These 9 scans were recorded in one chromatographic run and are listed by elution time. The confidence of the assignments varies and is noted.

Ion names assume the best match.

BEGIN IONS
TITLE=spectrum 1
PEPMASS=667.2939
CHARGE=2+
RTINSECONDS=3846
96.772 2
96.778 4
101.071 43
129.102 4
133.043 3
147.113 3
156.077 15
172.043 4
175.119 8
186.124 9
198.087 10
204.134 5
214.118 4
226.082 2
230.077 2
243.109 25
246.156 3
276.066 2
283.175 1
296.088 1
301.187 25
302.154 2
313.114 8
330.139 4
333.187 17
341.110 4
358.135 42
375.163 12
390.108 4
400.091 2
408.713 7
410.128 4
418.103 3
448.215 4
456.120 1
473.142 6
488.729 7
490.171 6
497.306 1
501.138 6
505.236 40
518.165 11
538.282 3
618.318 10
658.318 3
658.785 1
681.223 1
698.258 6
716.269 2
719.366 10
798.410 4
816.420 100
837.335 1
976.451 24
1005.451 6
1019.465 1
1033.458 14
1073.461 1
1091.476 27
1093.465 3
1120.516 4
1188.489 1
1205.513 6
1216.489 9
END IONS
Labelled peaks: y1+ +R at 175.12 | y2+ +A at 246.16 | y3+ +S at 333.19 | y4+ +D at 448.22 | y5+ +G at 505.24 | y6+ +I at 618.32 | y7+ +T at 719.37 | y8+ +P at 816.42 | y8++ at 408.71 | y9+ +C(+57.02) at 976.45 | y9++ at 488.73 | y10+ +D at 1091.48 | y11+ +N at 1205.51 | b2+ +(+57.02)-AN at 243.11 | b3+ +D at 358.14 | b4+ +C(+57.02) at 518.17 | b6+ +PT at 716.27 | y8-H2O+ at 798.41 | y10-H2O+ at 1073.46 | y11-NH3+ at 1188.49 | b2-NH3+ at 226.08 | b3-NH3+ at 341.11 | b4-NH3+ at 501.14 | b6-H2O+ at 698.26 | a1+ at 101.07 | a3+ at 330.14 | a4+ at 490.17 | parent-NH3++ at 658.79 | internal ND at 230.08 | internal DC(+57.02) at 276.07 | internal NDC(+57.02) at 390.11 | immonium C(cam) at 133.04
Proposed sequence: (+57.02)-ANDC(+57.02)PTIGDSAR
Assignment confidence: leaning

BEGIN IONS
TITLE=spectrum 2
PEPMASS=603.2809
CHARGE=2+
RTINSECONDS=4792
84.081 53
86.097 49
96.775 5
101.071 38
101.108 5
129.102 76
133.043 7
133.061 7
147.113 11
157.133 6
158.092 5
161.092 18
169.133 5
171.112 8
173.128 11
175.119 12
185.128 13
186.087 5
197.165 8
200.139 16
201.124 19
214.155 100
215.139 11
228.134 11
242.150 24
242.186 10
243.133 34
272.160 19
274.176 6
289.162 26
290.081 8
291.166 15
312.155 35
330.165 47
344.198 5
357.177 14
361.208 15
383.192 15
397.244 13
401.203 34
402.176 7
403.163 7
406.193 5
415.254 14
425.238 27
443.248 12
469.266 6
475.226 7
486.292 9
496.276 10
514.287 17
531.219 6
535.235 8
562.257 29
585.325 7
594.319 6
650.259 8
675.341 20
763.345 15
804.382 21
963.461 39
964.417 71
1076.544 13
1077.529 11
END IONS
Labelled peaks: y1+ +R at 175.12 | y2+ +N at 289.16 | y4+ +AD at 475.23 | y5+ +S at 562.26 | y6+ +L at 675.34 | y7+ +E at 804.38 | y8+ +C(+57.02) at 964.42 | b2+ +(+57.02)-AL at 242.15 | b3+ +C(+57.02) at 402.18 | b4+ +E at 531.22 | y1-NH3+ at 158.09 | a1+ at 101.07 | a2+ at 214.16 | internal LSA at 272.16 | internal ELS-H2O at 312.16 | internal ELS at 330.17 | internal ELSA at 401.20 | internal LC(+57.02)E at 403.16 | immonium L/I at 86.10 | immonium C(cam) at 133.04
Proposed sequence: (+57.02)-ALC(+57.02)ELSADNR
Assignment confidence: leaning

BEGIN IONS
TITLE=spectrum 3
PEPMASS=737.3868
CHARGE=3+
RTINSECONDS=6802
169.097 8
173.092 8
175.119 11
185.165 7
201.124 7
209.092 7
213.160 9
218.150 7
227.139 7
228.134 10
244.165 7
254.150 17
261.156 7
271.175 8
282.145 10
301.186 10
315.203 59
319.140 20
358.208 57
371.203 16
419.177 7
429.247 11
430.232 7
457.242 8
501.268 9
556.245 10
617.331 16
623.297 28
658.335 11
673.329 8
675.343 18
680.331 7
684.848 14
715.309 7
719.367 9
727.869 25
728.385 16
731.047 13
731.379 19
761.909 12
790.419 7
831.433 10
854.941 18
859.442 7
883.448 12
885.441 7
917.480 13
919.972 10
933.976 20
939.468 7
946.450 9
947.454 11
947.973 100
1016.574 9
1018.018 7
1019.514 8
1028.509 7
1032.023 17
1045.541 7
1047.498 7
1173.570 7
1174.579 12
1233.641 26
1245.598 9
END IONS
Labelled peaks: y2+ +AK at 218.15 | y3+ +P at 315.20 | y5+ +GE at 501.27 | y18++ at 919.97 | b3+ +RVD at 371.20 | b14++ at 761.91 | b15++ +G at 790.42 | b16++ +E at 854.94 | b17++ +G at 883.45 | b18++ +E at 947.97 | b20++ +PA at 1032.02 | y2-NH3+ at 201.12 | y20-H2O++ at 1018.02 | b18-NH3++ at 939.47 | parent-H2O+++ at 731.05 | parent-NH3+++ at 731.38 | internal GVA at 228.13 | internal PGV at 254.15
Proposed sequence: RVDLQRPGVAFGPEGEGEPAK picked at isotope +1
Assignment confidence: fairly confident

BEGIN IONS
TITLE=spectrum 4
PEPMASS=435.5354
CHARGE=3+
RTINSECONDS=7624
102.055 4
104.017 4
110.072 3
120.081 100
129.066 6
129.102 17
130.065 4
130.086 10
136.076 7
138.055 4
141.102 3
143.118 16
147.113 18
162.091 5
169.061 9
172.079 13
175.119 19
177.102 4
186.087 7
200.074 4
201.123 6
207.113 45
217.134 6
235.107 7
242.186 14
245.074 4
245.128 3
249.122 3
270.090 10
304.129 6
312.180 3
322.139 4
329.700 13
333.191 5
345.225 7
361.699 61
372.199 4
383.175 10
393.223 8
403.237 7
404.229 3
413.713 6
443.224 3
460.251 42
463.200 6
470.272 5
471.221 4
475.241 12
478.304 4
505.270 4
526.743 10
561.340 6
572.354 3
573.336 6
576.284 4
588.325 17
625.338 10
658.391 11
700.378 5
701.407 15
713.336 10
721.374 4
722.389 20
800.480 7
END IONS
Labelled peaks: y1+ +K at 147.11 | y2+ +W at 333.19 | y5+ +GEH(+57.02) at 713.34 | y6++ +L at 413.71 | y7++ +D at 471.22 | b2+ +SF at 235.11 | y1-H2O+ at 129.10 | y1-NH3+ at 130.09 | y8-H2O++ at 526.74 | a2+ at 207.11 | immonium E at 102.06 | immonium H at 110.07 | immonium F at 120.08
Proposed sequence: SFEDLGEH(+57.02)WK
Assignment confidence: tentative
Could also be: SFEDLGE(+57.02)HWK (doubtful)
The doubt is over which residue is modified.

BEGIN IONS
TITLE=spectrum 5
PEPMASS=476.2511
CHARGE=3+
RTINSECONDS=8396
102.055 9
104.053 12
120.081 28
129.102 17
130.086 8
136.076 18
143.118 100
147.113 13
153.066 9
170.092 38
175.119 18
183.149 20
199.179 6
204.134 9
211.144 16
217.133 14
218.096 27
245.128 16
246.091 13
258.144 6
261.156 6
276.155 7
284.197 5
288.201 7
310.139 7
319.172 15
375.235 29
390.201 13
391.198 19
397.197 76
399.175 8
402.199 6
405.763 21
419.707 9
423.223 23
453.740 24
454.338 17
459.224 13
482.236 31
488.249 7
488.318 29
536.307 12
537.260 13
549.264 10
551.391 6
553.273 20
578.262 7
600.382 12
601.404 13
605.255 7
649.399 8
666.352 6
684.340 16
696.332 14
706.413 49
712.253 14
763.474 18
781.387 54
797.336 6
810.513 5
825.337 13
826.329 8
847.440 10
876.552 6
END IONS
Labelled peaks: y1+ +R at 175.12 | y2+ +L at 288.20 | y3+ +S at 375.24 | y4+ +I at 488.32 | y5+ +L at 601.40 | b7+ at 712.25 | b8+ +L at 825.34 | a8+ at 797.34 | immonium E at 102.06
Proposed sequence: SDAHEDGLLISLR picked at isotope +1
Assignment confidence: fairly confident

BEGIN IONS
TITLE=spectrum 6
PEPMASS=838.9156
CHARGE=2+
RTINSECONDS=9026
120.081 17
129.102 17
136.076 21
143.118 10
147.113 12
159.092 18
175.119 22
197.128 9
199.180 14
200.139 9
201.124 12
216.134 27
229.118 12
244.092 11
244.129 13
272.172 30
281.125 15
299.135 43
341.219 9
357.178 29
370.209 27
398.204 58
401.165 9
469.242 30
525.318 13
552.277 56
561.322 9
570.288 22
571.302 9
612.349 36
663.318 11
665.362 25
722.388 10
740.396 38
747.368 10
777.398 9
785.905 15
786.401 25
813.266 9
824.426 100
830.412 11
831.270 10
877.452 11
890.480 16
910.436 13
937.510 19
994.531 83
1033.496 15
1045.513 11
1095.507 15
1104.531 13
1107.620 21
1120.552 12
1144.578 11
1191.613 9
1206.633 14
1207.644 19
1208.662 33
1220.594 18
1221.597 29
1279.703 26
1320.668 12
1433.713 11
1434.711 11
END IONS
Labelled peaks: y1+ +R at 175.12 | y5+ at 561.32 | y8+ +ESI at 890.48 | y10+ +N(+0.98)D at 1120.55 | y11+ +T at 1221.60 | y12+ +V at 1320.67 | b2+ +VE at 229.12 | b3+ +Q at 357.18 | a2+ at 201.12 | parent-NH3++ at 830.41
Proposed sequence: VEQVTN(+0.98)DESIAMALR
Assignment confidence: leaning

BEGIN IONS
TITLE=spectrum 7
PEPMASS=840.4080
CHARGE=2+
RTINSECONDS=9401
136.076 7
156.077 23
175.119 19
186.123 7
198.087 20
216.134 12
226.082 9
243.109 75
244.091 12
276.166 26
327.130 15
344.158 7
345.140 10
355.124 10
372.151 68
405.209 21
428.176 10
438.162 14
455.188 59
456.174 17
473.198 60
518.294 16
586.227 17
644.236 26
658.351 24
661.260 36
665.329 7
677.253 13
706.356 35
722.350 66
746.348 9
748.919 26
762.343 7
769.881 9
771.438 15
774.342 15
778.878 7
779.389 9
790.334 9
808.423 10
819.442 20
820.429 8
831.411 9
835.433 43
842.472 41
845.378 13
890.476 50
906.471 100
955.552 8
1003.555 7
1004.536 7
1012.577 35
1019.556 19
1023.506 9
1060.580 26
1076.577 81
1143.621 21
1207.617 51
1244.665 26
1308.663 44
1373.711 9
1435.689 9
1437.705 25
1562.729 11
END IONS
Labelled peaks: y1+ +R at 175.12 | y2+ +T at 276.17 | y3+ +E at 405.21 | y4+ +I at 518.29 | y5+ +M(+15.99) at 665.33 | y6+ +G at 722.35 | y7+ +L at 835.43 | y8+ +A at 906.47 | y9+ +I at 1019.56 | y10+ +G at 1076.58 | y11+ +M at 1207.62 | y12+ +T at 1308.66 | y13+ +E at 1437.71 | b2+ +(+57.02)-AN at 243.11 | b3+ +E at 372.15 | b4+ +T at 473.20 | b6+ +MG at 661.26 | b7+ +I at 774.34 | b8+ +A at 845.38 | y6-CH4SO+ at 658.35 | y7-CH4SO+ at 771.44 | y8-CH4SO+ at 842.47 | y9-CH4SO+ at 955.55 | y10-CH4SO+ at 1012.58 | y11-CH4SO+ at 1143.62 | y12-CH4SO+ at 1244.67 | y13-CH4SO+ at 1373.71 | b2-NH3+ at 226.08 | b3-NH3+ at 355.12 | b4-H2O+ at 455.19 | b4-NH3+ at 456.17 | b5-H2O+ at 586.23 | b6-NH3+ at 644.24 | a3+ at 344.16 | a7+ at 746.35 | internal NE at 244.09 | internal NET-H2O at 327.13 | internal NET at 345.14
Proposed sequence: (+57.02)-ANETMGIALGM(+15.99)IETR
Assignment confidence: leaning

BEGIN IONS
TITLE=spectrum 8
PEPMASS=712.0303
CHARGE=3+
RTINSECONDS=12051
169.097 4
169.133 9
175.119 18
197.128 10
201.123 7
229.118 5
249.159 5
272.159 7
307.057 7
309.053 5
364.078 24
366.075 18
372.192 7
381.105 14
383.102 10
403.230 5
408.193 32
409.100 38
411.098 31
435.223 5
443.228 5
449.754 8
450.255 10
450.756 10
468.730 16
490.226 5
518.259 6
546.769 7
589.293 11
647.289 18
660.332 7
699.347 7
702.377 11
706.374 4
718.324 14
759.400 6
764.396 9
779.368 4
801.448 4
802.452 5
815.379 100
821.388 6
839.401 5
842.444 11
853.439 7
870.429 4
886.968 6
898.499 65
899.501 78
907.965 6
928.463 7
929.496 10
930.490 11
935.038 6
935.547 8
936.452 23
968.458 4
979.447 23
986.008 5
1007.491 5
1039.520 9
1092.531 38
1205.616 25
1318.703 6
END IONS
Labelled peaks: y1+ +R at 175.12 | y5+ at 647.29 | y6+ +A at 718.32 | y7+ +P at 815.38 | y7++ at 408.19 | y8+ +L at 928.46 | b2+ +DL at 229.12 | b7+ at 779.37 | b9+ +AE at 979.45 | b9++ at 490.23 | b10+ +L at 1092.53 | b10++ at 546.77 | b11+ +L at 1205.62 | b12+ +L at 1318.70 | a2+ at 201.12
Proposed sequence: DLLDGHQAELLLPAGWNDR picked at isotope +1
Assignment confidence: confident

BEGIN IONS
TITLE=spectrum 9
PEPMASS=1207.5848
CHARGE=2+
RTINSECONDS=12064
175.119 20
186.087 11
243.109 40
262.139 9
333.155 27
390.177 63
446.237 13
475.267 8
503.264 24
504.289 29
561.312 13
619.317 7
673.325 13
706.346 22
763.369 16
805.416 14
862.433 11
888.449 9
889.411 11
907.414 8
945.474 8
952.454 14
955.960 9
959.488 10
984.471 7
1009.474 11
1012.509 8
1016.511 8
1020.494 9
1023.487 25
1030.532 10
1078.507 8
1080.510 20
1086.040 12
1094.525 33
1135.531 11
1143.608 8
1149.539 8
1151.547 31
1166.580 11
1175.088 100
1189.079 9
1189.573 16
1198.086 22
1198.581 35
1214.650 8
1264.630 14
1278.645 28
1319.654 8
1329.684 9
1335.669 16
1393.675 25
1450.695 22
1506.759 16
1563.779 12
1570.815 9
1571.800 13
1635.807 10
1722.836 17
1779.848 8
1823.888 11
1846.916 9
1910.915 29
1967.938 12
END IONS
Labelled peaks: no ion series assigned
Proposed sequence: not identified

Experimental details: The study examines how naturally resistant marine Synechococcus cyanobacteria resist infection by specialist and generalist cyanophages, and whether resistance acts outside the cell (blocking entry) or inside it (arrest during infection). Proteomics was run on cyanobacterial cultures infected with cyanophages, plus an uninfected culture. Digest: trypsin. Fragmentation by HCD; spectra measured on Q Exactive.